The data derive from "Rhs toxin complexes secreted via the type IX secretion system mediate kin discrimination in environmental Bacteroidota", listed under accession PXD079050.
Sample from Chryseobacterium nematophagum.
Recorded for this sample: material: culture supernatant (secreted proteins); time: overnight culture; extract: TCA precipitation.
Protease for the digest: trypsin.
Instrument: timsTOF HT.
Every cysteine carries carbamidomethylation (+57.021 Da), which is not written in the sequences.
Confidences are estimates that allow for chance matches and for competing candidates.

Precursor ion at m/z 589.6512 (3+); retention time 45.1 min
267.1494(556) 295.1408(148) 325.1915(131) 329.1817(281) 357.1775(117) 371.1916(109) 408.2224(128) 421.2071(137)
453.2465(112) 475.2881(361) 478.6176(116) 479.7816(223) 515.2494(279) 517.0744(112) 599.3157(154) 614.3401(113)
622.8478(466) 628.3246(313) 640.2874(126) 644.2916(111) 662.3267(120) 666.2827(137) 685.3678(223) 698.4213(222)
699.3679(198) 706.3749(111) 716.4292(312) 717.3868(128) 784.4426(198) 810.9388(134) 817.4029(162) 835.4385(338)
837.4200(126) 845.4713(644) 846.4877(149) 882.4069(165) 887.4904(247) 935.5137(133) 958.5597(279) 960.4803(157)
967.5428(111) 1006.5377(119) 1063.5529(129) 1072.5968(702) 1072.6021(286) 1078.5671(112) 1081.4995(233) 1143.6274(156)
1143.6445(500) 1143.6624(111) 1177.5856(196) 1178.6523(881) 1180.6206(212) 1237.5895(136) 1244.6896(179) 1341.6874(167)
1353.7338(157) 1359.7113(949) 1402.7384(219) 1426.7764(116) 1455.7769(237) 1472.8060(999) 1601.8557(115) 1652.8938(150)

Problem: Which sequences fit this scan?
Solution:
* FFIDTANLEQIKEAK (99%)

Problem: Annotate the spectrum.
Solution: a2 at 267.15, b2 at 295.14, y3-H2O at 329.18, int NLE at 357.18, int LEQ at 371.19, b3 at 408.22, y4 at 475.29, y8^2 at 479.78, y11-NH3^2 at 614.34, y11^2 at 622.85, y6-H2O at 698.42, y6 at 716.43, y7 at 845.47, y8 at 958.56, y9 at 1072.60, y10 at 1143.64, y11 at 1244.69, y12-H2O at 1341.69, y12 at 1359.71, b12-H2O at 1402.74, y13-NH3 at 1455.78, y13 at 1472.81, y14-H2O at 1601.86

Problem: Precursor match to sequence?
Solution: theoretical_mz=589.6490; error=+3.8 ppm.

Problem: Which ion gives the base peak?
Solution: The peak at m/z 1472.8060 is the ion y13, which here means the last 13 residues (IDTANLEQIKEAK), charge 1+.